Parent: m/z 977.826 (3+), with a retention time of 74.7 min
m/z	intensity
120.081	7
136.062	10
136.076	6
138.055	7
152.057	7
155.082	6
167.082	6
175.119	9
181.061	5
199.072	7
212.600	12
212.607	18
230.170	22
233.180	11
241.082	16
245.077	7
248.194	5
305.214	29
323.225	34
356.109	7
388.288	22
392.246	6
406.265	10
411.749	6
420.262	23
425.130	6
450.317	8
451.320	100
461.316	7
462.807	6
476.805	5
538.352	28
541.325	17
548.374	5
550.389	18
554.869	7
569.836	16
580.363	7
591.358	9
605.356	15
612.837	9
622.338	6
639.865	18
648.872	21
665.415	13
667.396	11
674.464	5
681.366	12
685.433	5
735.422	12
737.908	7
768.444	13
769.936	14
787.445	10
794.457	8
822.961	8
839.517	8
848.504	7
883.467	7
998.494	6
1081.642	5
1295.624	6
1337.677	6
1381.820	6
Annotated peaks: 451.320 [y1 +K(+304.21)], 538.352 [y2 +S], 667.396 [y3 +E], 768.444 [y4 +T], 883.467 [y5 +D], 998.494 [y6 +D], 461.316 [b1 +(+304.21)-R], 839.517 [b4 +QLH], 420.262 [b4++], 476.805 [b5++ +I], 1081.642 [b6 +E], 541.325 [b6++], 569.836 [b7++ +G], 605.356 [b8++ +A], 648.872 [b9++ +S], 769.936 [b11++ +LE], 1295.624 [y9-H3PO4], 685.433 [b3-NH3], 411.749 [b4-NH3++], 639.865 [b9-H2O++], 674.464 [a3], 305.214 [cleaved tag]
Top candidate: (+304.21)-RQLHIEGASLELS(+79.97)DDDTESK(+304.21)
Posterior probability: 98%
Matched intensity: 47%; Cleavages seen: 14 of 19; Source protein: Myosin-10 (Myh10, Q61879); Species: Mus musculus

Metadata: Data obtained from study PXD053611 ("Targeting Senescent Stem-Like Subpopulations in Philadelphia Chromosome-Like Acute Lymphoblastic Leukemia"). Sample species: Mus musculus. Proteolysis: trypsin. Fragment spectra were generated by HCD and measured on Q Exactive HF.